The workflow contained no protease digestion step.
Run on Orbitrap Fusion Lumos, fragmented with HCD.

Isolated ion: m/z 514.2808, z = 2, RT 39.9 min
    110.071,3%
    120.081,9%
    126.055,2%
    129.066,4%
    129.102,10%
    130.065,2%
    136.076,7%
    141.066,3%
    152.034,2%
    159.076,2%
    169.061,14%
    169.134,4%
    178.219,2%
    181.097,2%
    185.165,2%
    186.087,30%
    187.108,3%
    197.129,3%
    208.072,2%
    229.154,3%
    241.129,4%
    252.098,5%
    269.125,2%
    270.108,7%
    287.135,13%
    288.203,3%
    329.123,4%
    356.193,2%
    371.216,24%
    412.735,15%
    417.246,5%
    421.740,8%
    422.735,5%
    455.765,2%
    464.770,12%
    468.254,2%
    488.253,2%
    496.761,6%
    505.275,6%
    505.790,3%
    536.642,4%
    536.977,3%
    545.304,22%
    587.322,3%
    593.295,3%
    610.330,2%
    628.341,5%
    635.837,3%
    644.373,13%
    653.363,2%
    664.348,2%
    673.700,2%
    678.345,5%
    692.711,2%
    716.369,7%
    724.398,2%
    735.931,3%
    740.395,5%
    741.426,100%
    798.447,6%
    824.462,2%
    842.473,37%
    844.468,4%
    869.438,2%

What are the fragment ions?
mz,ion
288.20,y2
417.25,y3
545.30,y4
644.37,y5
741.43,y6
371.22,y6²⁺
842.47,y7
421.74,y7²⁺
186.09,b2
287.14,b3
724.40,y6-NH3
824.46,y7-H2O
412.74,y7-H2O²⁺
169.06,b2-NH3
269.13,b3-H2O
270.11,b3-NH3
505.28,parent-H2O²⁺
169.13,int PV-CO
197.13,int PV
610.33,int PVQER

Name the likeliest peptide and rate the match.
GQTPVQERL - almost certain